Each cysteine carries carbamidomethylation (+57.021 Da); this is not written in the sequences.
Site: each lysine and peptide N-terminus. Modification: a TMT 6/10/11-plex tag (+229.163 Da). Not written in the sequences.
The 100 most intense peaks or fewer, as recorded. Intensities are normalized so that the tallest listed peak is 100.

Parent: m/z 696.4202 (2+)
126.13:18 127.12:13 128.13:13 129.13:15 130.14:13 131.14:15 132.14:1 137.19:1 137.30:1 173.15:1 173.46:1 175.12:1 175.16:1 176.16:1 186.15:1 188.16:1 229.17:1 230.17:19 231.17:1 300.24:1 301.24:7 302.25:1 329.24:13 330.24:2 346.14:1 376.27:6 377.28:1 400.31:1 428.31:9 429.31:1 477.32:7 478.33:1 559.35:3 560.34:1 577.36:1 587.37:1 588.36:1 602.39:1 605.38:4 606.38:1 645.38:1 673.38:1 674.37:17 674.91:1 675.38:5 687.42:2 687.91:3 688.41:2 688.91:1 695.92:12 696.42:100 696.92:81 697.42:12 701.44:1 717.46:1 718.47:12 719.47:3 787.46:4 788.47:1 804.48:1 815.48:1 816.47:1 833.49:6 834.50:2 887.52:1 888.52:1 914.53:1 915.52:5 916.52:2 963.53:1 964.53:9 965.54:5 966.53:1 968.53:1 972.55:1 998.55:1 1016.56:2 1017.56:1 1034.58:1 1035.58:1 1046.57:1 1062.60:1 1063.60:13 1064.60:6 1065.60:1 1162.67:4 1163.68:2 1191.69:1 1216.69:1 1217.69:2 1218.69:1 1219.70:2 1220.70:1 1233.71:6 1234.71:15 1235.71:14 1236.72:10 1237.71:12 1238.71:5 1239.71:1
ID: VVMDLQTK (near certain, 99%)
Modifications: only the fixed ones | Cleavages seen: 7 of 7 | Measured neutral mass: 1390.826 Da
Identified fragments: [(126.13, "tag reporter"), (127.12, "tag reporter"), (128.13, "tag reporter"), (129.13, "tag reporter"), (130.14, "tag reporter"), (131.14, "tag reporter"), (132.14, "tag reporter M+1"), (230.17, "cleaved tag"), (231.17, "cleaved tag M+1"), (301.24, "a1"), (302.25, "a1 M+1"), (329.24, "b1"), (330.24, "b1 M+1"), (346.14, "internal-VMD"), (376.27, "y1"), (377.28, "y1 M+1"), (400.31, "a2"), (428.31, "b2"), (429.31, "b2 M+1"), (477.32, "y2"), (478.33, "y2 M+1"), (559.35, "b3"), (560.34, "b3 M+1"), (587.37, "y3-H2O"), (605.38, "y3"), (606.38, "y3 M+1"), (674.37, "b4"), (675.38, "b4 M+1"), (687.42, "p-H2O++"), (687.91, "p-NH3++"), (688.41, "p-NH3++ M+1"), (688.91, "p-NH3++ M+2"), (696.42, "p++"), (696.92, "p++ M+1"), (697.42, "p++ M+2"), (701.44, "y4-NH3"), (718.47, "y4"), (719.47, "y4 M+1"), (787.46, "b5"), (815.48, "y5-H2O"), (833.49, "y5"), (834.50, "y5 M+1"), (887.52, "a6"), (888.52, "a6 M+1"), (915.52, "b6"), (916.52, "b6 M+1"), (964.53, "y6"), (965.54, "y6 M+1"), (998.55, "b7-H2O"), (1016.56, "b7"), (1017.56, "b7 M+1"), (1046.57, "y7-NH3"), (1063.60, "y7"), (1064.60, "y7 M+1"), (1065.60, "y7 M+2")]

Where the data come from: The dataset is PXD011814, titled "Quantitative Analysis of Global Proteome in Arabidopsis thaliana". The biological material was derived from Arabidopsis thaliana. Recorded for this sample: material: seedling. The proteins had been digested by trypsin. Spectra from Q Exactive, fragmentation method HCD.